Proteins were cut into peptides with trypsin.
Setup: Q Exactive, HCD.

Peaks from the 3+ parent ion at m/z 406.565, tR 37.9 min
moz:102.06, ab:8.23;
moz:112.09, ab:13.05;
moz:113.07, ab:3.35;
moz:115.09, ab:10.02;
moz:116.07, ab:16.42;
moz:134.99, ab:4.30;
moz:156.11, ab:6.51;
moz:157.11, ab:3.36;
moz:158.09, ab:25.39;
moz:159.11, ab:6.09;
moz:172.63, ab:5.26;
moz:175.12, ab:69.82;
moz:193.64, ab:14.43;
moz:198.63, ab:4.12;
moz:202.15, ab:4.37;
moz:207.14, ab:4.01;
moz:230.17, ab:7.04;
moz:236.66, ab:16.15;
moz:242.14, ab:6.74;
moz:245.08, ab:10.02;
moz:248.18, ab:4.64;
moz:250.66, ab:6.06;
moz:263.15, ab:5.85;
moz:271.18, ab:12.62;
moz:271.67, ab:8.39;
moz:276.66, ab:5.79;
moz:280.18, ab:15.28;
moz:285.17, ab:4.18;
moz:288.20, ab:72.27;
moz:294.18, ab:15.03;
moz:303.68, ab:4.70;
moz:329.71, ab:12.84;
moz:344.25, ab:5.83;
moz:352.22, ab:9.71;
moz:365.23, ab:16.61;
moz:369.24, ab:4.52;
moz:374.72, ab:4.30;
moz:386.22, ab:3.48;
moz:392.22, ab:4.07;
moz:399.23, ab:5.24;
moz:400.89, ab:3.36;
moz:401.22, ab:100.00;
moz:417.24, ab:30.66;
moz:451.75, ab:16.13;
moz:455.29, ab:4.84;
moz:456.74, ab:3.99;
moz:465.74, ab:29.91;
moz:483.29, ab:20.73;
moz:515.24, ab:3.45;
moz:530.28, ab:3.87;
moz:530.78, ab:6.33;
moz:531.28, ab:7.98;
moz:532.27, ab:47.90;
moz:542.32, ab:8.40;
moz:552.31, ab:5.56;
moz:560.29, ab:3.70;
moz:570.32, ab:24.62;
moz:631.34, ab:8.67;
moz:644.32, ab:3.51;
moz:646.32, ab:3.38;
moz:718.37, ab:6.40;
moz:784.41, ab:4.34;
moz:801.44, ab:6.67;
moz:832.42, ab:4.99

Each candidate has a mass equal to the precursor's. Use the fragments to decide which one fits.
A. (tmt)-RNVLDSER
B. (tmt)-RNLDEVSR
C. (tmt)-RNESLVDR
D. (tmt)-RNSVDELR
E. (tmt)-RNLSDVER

D: (tmt)-RNSVDELR.

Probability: 99%
Interpreted peaks: 102.06 (Imm-E) | 112.09 (Imm-R-17) | 157.11 (y1-18) | 158.09 (y1-17) | 175.12 (y1) | 193.64 (b1(2+)) | 230.17 (tag ion) | 245.08 (int DE) | 250.66 (b2(2+)) | 271.18 (y2-17) | 285.17 (b3-18(2+)) | 288.20 (y2) | 294.18 (b3(2+)) | 392.22 (b5-18(2+)) | 399.23 (y3-18) | 400.89 (prec-17(3+)) | 401.22 (b5(2+)) | 417.24 (y3) | 456.74 (b6-18(2+)) | 465.74 (b6(2+)) | 483.29 (b2-17) | 515.24 (y4-17) | 532.27 (y4) | 570.32 (b3-17) | 631.34 (y5) | 718.37 (y6) | 784.41 (b5-17) | 801.44 (b5) | 832.42 (y7)